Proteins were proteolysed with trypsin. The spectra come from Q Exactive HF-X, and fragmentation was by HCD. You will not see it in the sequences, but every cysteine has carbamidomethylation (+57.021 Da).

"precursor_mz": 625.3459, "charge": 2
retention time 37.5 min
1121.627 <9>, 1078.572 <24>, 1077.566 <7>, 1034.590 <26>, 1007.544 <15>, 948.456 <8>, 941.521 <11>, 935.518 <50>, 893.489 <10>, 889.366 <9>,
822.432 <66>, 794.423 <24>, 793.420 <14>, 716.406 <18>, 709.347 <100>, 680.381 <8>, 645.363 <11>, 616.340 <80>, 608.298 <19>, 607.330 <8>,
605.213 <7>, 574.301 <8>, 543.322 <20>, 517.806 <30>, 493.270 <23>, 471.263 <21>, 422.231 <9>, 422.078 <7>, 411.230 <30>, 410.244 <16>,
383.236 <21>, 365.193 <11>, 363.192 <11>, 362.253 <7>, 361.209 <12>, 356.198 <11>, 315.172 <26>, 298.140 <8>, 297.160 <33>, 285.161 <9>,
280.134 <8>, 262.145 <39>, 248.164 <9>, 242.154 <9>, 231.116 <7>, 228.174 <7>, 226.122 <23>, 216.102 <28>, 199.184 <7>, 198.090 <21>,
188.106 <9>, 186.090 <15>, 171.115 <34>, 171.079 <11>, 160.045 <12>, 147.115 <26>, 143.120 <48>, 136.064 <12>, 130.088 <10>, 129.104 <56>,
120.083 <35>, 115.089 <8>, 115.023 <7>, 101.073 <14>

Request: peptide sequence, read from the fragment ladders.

Since the precursor at m/z 625.3459 has charge 2+, its neutral mass is 1248.677 Da.

Reading the y ions from the C-terminus, with water plus a proton (19.018) as the start:
y1 147.115: +128.097 = K
y2 248.164: +101.049 = T
y4 422.231: +174.067 = a mass that would fit S + S
y5 493.270: +71.039 = A
y6 608.298: +115.028 = D
y7 709.347: +101.049 = T
y8 822.432: +113.085 = L/I
y9 935.518: +113.086 = L/I
y10 1034.590: +99.072 = V
y11 1121.627: +87.037 = S
Intact peptide (MH+) less the final y ion: 128.06 = Q

b series, N-terminal end first, starting from the mass of a proton (1.007):
b2 216.102: +215.095 = perhaps N + T, or Q + S (order unknown)
b3 315.172: +99.070 = V

These singly charged ions give only part of the sequence: QSVLLTDA[174.067]TK. L stands for leucine or isoleucine, which have the same mass.

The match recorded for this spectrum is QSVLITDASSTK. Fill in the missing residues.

174.067 Da is SS, whose residues add up to 174.064.
The peptide's calculated mass is 1248.656 Da.

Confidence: 0.99
Fragment ions: a1+ 101.073; y1-H2O+ 129.104; y1-NH3+ 130.088; y1+ 147.115; a2+ 188.106; b2-H2O+ 198.090; b2+ 216.102; y2+ 248.164; b3-H2O+ 297.160; b3+ 315.172; b4-H2O+ 410.244; b4-NH3+ 411.230; y4+ 422.231; y5+ 493.270; y6+ 608.298; precursor-H2O++ 616.340; y7+ 709.347; y8+ 822.432; y9+ 935.518; y10+ 1034.590; y11+ 1121.627